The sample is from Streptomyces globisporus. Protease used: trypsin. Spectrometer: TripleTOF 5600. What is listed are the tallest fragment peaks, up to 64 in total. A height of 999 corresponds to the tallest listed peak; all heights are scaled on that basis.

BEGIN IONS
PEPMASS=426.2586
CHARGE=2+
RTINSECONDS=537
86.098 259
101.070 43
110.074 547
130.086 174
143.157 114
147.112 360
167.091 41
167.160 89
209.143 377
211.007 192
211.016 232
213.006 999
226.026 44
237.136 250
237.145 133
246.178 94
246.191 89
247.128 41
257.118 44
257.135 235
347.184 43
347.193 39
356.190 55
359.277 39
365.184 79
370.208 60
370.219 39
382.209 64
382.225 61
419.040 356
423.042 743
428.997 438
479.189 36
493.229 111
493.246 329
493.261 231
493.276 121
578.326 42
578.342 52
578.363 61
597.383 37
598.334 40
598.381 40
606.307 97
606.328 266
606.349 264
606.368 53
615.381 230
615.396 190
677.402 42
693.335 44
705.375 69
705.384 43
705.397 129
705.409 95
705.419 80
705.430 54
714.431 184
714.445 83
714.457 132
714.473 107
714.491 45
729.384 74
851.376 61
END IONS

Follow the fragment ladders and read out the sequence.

Converting the precursor at m/z 426.2586 (2+) to neutral mass gives 850.503 Da.

y series, reading in from the C-terminus, initial value water plus a proton (19.018):
y1 147.112: +128.094 = K
y2 246.178: +99.066 = V
y ion 615.381: +369.203 = a gap, not read here
y ion 714.445: +99.064 = V
From the last y ion up to MH+: 137.06 = H

b ladder, read from the N-terminal end, beginning with a proton (1.007):
b2 237.136: +236.129 = possibly H + V
b3 365.184: +128.048 = Q
b4 493.246: +128.062 = Q
b5 606.328: +113.082 = L/I
b6 705.409: +99.081 = V
From the final b ion to the full peptide (MH+, water subtracted): 128.09 = K

The peptide that matches is HVQQLVK, with a calculated mass of 850.502 Da. Note that the steps do not separate L from I.

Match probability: 95%
Explained peaks:
y1 +K	147.11
y2 +V	246.18
y5 +QQL	615.38
y6 +V	714.45
b2 +HV	237.14
b3 +Q	365.18
b4 +Q	493.25
b4++	247.13
b5 +L	606.33
b6 +V	705.41
y1-NH3	130.09
b3-H2O	347.18
a2	209.14
a6	677.40
internal VQQ	356.19
internal QQL	370.21
immonium L/I	86.10
immonium Q	101.07
immonium H	110.07